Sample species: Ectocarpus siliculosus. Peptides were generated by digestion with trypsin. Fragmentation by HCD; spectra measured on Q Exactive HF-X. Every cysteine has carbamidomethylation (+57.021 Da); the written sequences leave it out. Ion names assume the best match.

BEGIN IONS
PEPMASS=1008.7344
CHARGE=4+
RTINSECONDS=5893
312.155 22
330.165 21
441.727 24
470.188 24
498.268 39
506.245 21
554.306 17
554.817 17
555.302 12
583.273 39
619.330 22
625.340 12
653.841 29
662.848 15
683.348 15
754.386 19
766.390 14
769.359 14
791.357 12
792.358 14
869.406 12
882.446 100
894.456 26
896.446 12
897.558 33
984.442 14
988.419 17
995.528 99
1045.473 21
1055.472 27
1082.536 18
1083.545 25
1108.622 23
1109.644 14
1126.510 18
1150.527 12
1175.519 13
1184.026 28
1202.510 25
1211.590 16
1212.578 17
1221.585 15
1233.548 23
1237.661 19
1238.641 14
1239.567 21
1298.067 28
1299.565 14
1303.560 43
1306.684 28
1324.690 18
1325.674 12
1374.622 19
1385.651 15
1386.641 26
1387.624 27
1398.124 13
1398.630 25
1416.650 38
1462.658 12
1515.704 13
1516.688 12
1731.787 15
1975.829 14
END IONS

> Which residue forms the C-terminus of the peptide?
The residue is lysine (K).

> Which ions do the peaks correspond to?
625.34 -> y5 | 869.41 -> y7 +ED | 984.44 -> y8 +D | 1055.47 -> y9 +A | 1202.51 -> y10 +M(+15.99) | 1303.56 -> y11 +T | 1416.65 -> y12 +L | 1515.70 -> y13 +V | 1731.79 -> y15 +SE | 1975.83 -> y17 +DE | 988.42 -> y17^2 | 1126.51 -> y19^2 +YI | 1184.03 -> y20^2 +D | 1233.55 -> y21^2 +V | 1298.07 -> y22^2 +E | 1398.12 -> y24^2 +SI | 1462.66 -> y25^2 +E | 554.31 -> b5 | 683.35 -> b6 +E | 754.39 -> b7 +A | 882.45 -> b8 +Q | 441.73 -> b8^2 | 995.53 -> b9 +I | 498.27 -> b9^2 | 1108.62 -> b10 +L | 554.82 -> b10^2 | 1237.66 -> b11 +E | 619.33 -> b11^2 | 1324.69 -> b12 +S | 662.85 -> b12^2 | 1398.63 -> y12-18 | 1175.52 -> y20-17^2 | 1306.68 -> b12-18 | 653.84 -> b12-18^2 | 312.16 -> LES-18 internal | 330.17 -> LES internal

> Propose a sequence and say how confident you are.
IGHFVEAQILESIEVDYIDESEVLTM(+15.99)ADEDNHINK
Probability: 99%

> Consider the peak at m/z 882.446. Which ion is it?
You are looking at b8 at m/z 882.446, which corresponds to the first 8 residues (IGHFVEAQ), charge 1+.